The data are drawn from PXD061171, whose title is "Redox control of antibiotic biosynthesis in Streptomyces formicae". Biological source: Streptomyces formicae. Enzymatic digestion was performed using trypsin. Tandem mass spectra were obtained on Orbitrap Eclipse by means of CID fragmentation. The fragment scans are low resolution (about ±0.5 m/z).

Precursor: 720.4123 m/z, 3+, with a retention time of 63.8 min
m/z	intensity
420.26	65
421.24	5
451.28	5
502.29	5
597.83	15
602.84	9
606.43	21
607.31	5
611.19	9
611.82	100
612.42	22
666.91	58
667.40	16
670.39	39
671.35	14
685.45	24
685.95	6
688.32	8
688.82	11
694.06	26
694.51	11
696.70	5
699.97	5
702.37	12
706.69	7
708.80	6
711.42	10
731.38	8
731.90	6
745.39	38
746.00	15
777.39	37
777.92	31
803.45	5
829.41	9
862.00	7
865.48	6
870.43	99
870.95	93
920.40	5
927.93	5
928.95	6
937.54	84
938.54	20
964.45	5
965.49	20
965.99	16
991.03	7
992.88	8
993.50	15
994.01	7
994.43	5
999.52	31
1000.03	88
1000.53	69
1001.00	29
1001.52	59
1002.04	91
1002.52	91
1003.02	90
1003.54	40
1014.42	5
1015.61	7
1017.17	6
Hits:
1. (tmtpro)-DWPSK(tmtpro)PGLPAAQQR (almost certain)
Modifications: a TMTpro tag on the N-terminus and a TMTpro tag on K5
Chemical formula: C85[13C]14H157N23[15N]4O26
Mass error: +0.3 ppm
Bonds covered: 8 of 13
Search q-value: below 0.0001
From protein: Glycoside hydrolase (KY5_1385c, A0A291Q4G2)
Position in protein: 52-65
Protein's organism: Streptomyces formicae
Neutral mass: 2158.215 Da
Order taken from the database: P3-K5, P6-G7, P9-A10, A11-Q12
Marked peaks: b1 420.26; b1 M+1 421.24; y4 502.29; b2 606.43; b2 M+1 607.31; b5²⁺ 611.82; y6 670.39; y6 M+1 671.35; y10²⁺ or b3-H2O 685.45; b7²⁺ 688.82; b8²⁺ 745.39; y12²⁺ 777.39; b10²⁺ 829.41; y13²⁺ 870.43; b12²⁺ 928.95; y9 937.54; y9 M+1 938.54; b13²⁺ 993.50